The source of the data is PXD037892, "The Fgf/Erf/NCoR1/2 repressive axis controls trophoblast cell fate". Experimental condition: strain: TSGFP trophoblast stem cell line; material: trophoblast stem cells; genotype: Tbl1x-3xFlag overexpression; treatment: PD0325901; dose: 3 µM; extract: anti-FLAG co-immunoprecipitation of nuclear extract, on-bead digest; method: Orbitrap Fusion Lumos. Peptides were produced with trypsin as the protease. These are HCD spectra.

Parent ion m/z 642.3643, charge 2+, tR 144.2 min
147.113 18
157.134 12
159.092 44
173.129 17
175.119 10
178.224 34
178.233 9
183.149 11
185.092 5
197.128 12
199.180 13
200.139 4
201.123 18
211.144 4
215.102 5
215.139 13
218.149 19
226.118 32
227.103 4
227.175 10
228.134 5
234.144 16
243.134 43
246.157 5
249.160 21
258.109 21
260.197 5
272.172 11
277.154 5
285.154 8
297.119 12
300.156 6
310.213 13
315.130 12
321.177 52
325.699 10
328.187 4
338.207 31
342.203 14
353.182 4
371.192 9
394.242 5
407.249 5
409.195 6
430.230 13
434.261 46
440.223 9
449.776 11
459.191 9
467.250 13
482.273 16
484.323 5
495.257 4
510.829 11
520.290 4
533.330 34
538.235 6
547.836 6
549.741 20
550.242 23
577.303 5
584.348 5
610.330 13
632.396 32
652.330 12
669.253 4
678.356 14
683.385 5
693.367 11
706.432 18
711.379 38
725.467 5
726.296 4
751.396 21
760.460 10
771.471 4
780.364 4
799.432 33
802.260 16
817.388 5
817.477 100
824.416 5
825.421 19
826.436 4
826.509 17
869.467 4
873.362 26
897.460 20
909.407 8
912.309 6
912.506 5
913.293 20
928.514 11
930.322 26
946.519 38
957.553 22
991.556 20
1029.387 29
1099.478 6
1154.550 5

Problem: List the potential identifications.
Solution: [Gln->pyro-Glu]-QLLEGQVVLSSK
Chance of being right: 99%

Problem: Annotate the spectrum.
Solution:
147.113: y1
234.144: y2
321.177: y3
434.261: y4
533.330: y5
632.396: y6
760.460: y7
817.477: y8
946.519: y9
338.207: b3
467.250: b4
652.330: b6
751.396: b7
928.514: y9-18
197.128: a2
310.213: a3
285.154: int(GQV)
297.119: int(EGQ-18)
300.156: int(LEG)
315.130: int(EGQ)

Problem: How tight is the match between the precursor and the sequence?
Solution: Taking 642.3639 as the calculated m/z, the error equals +0.6 ppm.

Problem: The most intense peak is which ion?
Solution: The ion at m/z 817.477 is y8, corresponding to the last 8 residues (GQVVLSSK), charge 1+.

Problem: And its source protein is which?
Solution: Small subunit processome component 20 homolog (Utp20, Q5XG71), residues 1595 to 1606.